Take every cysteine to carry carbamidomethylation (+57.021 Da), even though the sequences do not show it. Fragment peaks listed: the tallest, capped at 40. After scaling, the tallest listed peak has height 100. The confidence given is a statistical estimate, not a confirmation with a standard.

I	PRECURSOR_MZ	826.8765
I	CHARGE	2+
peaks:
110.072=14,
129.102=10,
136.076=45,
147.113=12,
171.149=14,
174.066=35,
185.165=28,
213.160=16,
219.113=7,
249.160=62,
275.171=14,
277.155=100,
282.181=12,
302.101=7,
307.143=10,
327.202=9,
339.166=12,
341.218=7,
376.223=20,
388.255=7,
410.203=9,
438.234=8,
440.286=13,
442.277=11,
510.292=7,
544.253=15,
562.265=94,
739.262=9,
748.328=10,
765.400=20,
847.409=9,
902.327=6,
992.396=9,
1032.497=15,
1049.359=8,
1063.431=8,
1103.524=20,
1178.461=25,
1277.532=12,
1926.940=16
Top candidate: YLVVN[Deamidated]ADEGEPGTCK
Reliability: near certain
Monoisotopic mass: 1651.7400 Da | Mass error: -0.9 ppm | Cleavages seen: 9 of 14 | Observed mass: 1651.738 Da | Residues the ladder does not order: Y1-L2, D7-E8, G9-E10, P11-T13
Fragment assignments: 129.102 y1-18 | 136.076 imm Y | 147.113 y1 | 185.165 LV-28 internal | 213.160 LV internal | 249.160 a2 | 277.155 b2 | 302.101 N[Deamidated]AD internal | 307.143 y2 | 376.223 b3 | 544.253 y5-18 | 562.265 y5 | 748.328 y7 | 992.396 y9 | 1063.431 y10 | 1178.461 y11 | 1277.532 y12

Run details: Species in the dataset: Spodoptera frugiperda and Trichoplusia ni. Conditions of this sample: strain: Sf21; material: cells; extract: tryptic peptides, high pH reversed-phase prefractionated; method: MaxQuant Andromeda peak list, HCD FTMS. The proteins had been digested by trypsin. These are deconvoluted peaks, so an ion of higher charge, the precursor included, can appear at its 1+ m/z.